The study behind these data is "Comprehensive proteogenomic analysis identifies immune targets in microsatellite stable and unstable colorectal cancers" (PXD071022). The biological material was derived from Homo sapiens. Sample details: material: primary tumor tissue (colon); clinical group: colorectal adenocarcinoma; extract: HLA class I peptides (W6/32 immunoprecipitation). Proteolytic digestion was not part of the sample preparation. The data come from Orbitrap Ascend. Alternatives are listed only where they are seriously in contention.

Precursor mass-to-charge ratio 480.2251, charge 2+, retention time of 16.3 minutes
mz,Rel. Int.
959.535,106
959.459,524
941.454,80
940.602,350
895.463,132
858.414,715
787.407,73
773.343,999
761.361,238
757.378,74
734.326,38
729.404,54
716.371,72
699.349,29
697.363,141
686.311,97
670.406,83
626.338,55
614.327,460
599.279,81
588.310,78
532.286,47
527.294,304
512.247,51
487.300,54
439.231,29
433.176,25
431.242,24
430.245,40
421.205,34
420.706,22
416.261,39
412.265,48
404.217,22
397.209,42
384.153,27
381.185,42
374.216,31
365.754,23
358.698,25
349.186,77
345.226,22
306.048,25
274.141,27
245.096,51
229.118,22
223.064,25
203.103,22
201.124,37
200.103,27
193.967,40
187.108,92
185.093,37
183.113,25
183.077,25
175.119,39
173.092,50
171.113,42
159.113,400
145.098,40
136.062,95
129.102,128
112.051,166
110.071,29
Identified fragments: {"159.113": "a2", "175.119": "y1", "187.108": "b2", "274.141": "b3", "349.186": "y3", "512.247": "y4", "599.279": "y5", "686.311": "y6", "773.343": "y7"}
Leading candidate: SVSSSYSSR (secure, 99%)
Modifications: none
Calculated mass: 958.4356 Da
Error: +0.1 ppm
Intensity explained: 27%
Bond coverage: 6 of 8
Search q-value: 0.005
From protein: Protein transport protein Sec16A (SEC16A, O15027)
Residues: 520-528
Organism: Homo sapiens
Observed mass: 958.436 Da
Residues whose order the peaks leave open: S1-V2